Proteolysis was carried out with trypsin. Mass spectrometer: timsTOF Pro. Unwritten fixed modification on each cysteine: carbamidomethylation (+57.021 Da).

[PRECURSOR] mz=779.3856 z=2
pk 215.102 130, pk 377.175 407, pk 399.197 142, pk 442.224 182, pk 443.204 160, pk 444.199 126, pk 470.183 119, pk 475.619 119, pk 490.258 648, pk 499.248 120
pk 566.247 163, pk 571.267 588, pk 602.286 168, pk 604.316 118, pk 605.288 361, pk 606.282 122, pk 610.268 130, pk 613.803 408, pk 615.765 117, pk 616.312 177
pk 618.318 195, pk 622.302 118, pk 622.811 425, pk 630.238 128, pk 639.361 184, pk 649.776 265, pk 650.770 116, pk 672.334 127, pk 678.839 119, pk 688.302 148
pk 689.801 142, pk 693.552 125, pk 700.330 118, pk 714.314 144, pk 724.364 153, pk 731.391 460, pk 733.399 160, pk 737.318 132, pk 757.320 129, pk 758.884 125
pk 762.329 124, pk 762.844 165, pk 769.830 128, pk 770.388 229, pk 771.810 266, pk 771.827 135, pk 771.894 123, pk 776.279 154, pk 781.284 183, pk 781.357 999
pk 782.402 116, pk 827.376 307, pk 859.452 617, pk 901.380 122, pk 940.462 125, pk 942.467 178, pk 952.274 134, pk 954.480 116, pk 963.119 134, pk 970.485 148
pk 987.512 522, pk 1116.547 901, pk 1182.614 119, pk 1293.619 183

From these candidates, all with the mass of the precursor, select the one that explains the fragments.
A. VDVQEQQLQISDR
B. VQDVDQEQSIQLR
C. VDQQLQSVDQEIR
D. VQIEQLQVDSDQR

Candidate A, VDVQEQQLQISDR.

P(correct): 0.99
Interpreted peaks:
mz,ion
377.175,y3
490.258,y4
618.318,y5
731.391,y6
859.452,y7
987.512,y8
1116.547,y9
622.811,y10^2+
672.334,y11^2+
215.102,b2
442.224,b4
571.267,b5
827.376,b7
940.462,b8
970.485,y8-17
613.803,y10-18^2+
770.388,precursor-18^2+
499.248,internal-EQQL